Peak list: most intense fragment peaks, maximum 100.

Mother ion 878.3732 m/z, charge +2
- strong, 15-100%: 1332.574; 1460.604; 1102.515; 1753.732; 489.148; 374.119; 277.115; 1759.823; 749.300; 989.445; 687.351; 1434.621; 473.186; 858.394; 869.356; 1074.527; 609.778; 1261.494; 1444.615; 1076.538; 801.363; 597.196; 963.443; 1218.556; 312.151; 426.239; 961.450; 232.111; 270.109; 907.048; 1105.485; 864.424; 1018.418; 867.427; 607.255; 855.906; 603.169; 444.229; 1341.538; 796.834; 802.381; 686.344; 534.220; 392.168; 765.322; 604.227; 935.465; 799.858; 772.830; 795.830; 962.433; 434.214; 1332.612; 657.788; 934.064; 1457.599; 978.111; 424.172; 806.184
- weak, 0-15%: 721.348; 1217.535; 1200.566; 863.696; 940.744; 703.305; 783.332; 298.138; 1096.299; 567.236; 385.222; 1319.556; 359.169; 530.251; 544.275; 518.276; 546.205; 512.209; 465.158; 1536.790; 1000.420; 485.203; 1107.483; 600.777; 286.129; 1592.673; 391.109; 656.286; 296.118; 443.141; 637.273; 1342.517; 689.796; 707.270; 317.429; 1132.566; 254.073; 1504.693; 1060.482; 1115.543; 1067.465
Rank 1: LSDVDRDGMLDDEEF
Estimated confidence: secure
Other candidates: none close
PTMs: none
Intensity explained: 33%
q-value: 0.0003
From protein: EH domain-containing protein 2 (EHD2, Q9NZN4)
Position in protein: 492-506
Taxon: Homo sapiens
Ions assigned:
277.115 → y2-18
298.138 → b3-18
374.119 → int DEE
424.172 → y3
473.186 → int LDDE
489.148 → int DDEE
530.251 → b5
657.788 → b12-18^2
686.344 → b6
749.300 → y6-18
795.830 → b14^2
801.363 → b7
858.394 → b8
869.356 → p-18^2
989.445 → b9
1074.527 → a10
1102.515 → b10
1217.535 → b11
1332.574 → b12
1341.538 → y11
1444.615 → b13-17

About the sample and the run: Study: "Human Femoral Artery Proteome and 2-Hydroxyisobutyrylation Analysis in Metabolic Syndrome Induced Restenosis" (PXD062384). The sample comes from Homo sapiens. Protease: trypsin. Instrument = timsTOF Pro. Multiply charged fragments may be listed at their singly charged m/z, since the data were charge-deconvoluted.